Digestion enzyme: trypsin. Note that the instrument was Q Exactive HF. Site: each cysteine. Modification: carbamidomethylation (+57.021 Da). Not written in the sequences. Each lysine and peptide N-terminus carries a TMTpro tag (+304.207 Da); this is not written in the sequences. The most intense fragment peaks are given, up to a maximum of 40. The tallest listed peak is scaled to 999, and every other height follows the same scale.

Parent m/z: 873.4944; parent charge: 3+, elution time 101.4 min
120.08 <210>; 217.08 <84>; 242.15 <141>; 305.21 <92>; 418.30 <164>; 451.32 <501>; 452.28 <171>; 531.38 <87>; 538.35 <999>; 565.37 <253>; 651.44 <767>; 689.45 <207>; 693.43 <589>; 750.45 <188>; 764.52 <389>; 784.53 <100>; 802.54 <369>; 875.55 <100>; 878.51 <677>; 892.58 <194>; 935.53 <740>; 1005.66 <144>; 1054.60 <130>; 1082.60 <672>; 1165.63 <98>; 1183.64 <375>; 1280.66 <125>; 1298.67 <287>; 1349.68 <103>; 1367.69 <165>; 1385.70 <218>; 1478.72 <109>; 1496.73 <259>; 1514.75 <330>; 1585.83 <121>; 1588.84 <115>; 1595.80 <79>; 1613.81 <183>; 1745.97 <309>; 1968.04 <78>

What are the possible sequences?
FLQGQGFTDSEVLQLLSK
Estimated probability: 99%

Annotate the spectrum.
imm(F) (120.08), internal TD (217.08), internal LQ (242.15), tag ion (305.21), y1+ (451.32), b1+ (452.28), y2+ (538.35), b2+ (565.37), y3+ (651.44), b3+ (693.43), b4+ (750.45), y4+ (764.52), y5-NH3+ (875.55), b5+ (878.51), y5+ (892.58), b6+ (935.53), y6+ (1005.66), a7+ (1054.60), b7+ (1082.60), b8-H2O+ (1165.63), b8+ (1183.64), b9-H2O+ (1280.66), b9+ (1298.67), b10-H2O+ (1367.69), b10+ (1385.70), b11-H2O+ (1496.73), b11+ (1514.75), a12+ (1585.83), b12-H2O+ (1595.80), b12+ (1613.81), b15+ (1968.04)